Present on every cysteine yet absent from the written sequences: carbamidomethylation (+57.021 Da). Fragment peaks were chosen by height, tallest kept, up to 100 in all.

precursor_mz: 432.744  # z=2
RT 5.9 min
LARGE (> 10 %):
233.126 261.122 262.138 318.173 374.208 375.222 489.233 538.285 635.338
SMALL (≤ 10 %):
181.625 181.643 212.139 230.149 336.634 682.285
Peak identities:
262.14	y2 +DK
375.22	y3 +L
538.29	y4 +Y
635.34	y5 +P
318.17	y5(2+)
230.15	b2 +TK
212.14	b2-H2O
233.13	int(PY-CO)
261.12	int(PY)
374.21	int(PYL)
489.23	int(PYLD)
Best candidate: TKPYLDK
Confidence: 98%
Close rivals: none found
Monoisotopic mass: 863.4753 Da
Bonds covered: 4 of 6
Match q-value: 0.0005
From protein: Reticulon-like protein 1 (RTN1, Q04947)
Organism: Saccharomyces cerevisiae
Measured neutral mass: 863.473 Da
Residues whose order the peaks leave open: T1-K2, D6-K7

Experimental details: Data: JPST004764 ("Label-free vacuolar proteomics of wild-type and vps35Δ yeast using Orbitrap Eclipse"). Species sampled: Saccharomyces cerevisiae. Conditions of this sample: strain: BY4741; material: isolated vacuoles; genotype: wild type; time: stationary phase. Cleavage enzyme: trypsin. The peptide ions were fragmented by HCD; the mass spectrometer was Orbitrap Eclipse.